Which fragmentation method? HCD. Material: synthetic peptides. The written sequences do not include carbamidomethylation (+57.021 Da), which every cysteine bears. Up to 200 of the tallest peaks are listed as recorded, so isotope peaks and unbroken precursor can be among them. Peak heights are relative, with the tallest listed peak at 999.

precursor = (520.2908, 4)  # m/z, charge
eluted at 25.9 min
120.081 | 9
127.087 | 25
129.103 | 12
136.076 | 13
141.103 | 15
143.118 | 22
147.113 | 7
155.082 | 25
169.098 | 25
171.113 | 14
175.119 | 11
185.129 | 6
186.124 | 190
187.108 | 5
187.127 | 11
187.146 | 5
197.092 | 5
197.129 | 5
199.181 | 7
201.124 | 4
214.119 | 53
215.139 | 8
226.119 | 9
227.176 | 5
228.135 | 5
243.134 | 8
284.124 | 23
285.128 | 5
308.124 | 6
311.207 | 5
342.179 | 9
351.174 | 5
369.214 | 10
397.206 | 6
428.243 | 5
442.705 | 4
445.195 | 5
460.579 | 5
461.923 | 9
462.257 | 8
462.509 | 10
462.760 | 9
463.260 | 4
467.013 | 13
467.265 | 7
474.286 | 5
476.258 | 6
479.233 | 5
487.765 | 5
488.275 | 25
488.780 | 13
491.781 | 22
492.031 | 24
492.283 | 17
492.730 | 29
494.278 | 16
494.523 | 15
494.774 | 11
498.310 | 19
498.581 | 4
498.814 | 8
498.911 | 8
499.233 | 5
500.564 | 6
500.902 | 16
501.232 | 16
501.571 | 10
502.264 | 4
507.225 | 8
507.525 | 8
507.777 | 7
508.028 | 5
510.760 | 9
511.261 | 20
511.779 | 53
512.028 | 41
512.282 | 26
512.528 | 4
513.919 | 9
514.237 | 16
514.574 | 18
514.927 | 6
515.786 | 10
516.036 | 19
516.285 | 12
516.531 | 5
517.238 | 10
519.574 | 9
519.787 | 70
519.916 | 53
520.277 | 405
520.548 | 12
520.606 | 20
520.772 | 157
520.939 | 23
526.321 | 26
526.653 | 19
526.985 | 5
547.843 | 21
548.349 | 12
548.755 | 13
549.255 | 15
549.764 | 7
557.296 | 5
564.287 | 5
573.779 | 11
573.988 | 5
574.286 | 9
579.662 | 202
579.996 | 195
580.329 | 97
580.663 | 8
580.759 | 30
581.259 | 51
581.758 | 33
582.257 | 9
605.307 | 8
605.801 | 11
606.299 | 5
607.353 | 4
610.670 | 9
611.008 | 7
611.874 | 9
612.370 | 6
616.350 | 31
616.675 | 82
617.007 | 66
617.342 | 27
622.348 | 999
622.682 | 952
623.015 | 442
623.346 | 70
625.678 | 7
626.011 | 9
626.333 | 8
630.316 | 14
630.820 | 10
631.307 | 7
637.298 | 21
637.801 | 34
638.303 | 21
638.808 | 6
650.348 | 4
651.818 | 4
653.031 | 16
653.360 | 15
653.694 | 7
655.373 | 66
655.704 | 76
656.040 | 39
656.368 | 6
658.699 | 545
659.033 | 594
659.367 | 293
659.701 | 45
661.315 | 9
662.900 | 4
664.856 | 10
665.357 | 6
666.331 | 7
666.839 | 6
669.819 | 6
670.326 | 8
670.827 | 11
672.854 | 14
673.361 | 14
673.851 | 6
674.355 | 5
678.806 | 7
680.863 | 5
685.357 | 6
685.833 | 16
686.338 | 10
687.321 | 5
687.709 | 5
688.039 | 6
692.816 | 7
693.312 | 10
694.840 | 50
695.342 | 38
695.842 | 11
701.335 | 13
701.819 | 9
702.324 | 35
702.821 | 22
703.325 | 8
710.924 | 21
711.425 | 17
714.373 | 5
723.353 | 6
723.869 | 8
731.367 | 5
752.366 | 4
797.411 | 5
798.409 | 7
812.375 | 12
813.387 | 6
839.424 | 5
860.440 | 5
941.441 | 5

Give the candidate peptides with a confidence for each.
NVQCRPTQVQLRPVQVR
Certainty: 99%
Other candidates: none in contention

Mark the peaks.
175.12 -> y1; 186.12 -> a2; 187.13 -> a2 iso1; 197.09 -> b2-17; 197.13 -> internal PV; 214.12 -> b2; 228.14 -> internal VQ; 342.18 -> b3; 445.20 -> internal QCR; 467.01 -> y15^4; 467.27 -> y15^4 iso1; 474.29 -> y12^3; 491.78 -> y16^4; 492.03 -> y16^4 iso1; 492.28 -> y16^4 iso2; 498.31 -> y8^2; 498.81 -> y8^2 iso1; 515.79 -> precursor-18^4; 516.04 -> precursor-17^4; 516.29 -> precursor-17^4 iso1; 516.53 -> precursor-17^4 iso2; 526.32 -> y13^3; 526.65 -> y13^3 iso1; 526.99 -> y13^3 iso2; 547.84 -> y9^2; 548.35 -> y9^2 iso1; 579.66 -> y14^3; 580.00 -> y14^3 iso1; 580.33 -> y14^3 iso2; 580.66 -> y14^3 iso3; 611.87 -> y10^2; 612.37 -> y10^2 iso1; 622.35 -> y15^3; 622.68 -> y15^3 iso1; 623.02 -> y15^3 iso2; 623.35 -> y15^3 iso3; 655.37 -> y16^3; 655.70 -> y16^3 iso1; 656.04 -> y16^3 iso2; 710.92 -> y12^2; 711.43 -> y12^2 iso1